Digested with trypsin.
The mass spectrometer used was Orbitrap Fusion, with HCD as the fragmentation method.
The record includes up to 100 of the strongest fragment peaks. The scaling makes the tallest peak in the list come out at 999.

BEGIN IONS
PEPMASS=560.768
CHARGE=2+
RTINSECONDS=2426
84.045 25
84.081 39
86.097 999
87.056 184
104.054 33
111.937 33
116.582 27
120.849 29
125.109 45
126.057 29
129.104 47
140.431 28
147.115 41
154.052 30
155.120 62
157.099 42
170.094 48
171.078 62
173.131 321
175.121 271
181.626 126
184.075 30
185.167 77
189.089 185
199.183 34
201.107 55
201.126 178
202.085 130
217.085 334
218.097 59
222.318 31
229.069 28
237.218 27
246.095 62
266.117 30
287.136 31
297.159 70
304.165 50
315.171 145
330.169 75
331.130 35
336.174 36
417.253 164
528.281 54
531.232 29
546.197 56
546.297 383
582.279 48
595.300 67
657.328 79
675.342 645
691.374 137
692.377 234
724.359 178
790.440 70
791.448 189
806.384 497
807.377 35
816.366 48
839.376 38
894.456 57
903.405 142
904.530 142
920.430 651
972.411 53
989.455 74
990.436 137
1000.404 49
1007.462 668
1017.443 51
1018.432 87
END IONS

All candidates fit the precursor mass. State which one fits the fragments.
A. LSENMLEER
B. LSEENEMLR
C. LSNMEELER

Candidate C, LSNMEELER. Matched fragment ions of the b and y series: 7 for A, 5 for B and 10 for C.

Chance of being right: 0.99
Interpreted peaks: 84.045 is Imm-E-18; 86.097 is Imm-L/I; 87.056 is Imm-N; 104.054 is Imm-M; 173.131 is a2; 175.121 is y1; 184.075 is SN-18 internal; 201.126 is b2; 202.085 is SN internal; 218.097 is NM-28 internal; 246.095 is NM internal; 287.136 is y2-17; 297.159 is b3-18; 304.165 is y2; 315.171 is b3; 417.253 is y3; 528.281 is y4-18; 546.297 is y4; 657.328 is y5-18; 675.342 is y5; 806.384 is y6; 903.405 is y7-17; 920.430 is y7; 989.455 is y8-18; 990.436 is y8-17; 1007.462 is y8